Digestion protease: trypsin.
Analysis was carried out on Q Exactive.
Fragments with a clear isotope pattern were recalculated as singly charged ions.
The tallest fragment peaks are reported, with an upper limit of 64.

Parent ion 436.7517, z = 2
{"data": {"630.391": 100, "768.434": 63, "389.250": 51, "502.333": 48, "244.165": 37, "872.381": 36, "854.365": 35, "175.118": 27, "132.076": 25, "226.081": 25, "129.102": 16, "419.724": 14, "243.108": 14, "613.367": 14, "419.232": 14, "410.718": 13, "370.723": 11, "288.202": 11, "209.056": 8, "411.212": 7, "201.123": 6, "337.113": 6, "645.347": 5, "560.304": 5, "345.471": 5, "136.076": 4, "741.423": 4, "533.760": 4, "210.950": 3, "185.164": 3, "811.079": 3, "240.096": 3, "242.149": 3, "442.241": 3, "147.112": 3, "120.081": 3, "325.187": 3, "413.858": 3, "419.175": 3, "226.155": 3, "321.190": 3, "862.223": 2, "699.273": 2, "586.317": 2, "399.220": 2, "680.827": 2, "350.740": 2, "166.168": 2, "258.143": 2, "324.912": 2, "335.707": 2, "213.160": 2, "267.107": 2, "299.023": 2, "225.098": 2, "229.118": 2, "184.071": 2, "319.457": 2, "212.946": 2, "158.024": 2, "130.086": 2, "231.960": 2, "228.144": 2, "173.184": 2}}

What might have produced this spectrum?
NQQITLR [99%]

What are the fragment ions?
  630.391 y5
  389.250 y3
  502.333 y4
  175.118 y1
  226.081 b2-NH3
  243.108 b2
  613.367 y5-NH3
  370.723 y6-H2O²⁺
  288.202 y2
  741.423 y6-NH3
  242.149 internal QI
  225.098 b2-H2O

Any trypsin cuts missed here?
Zero.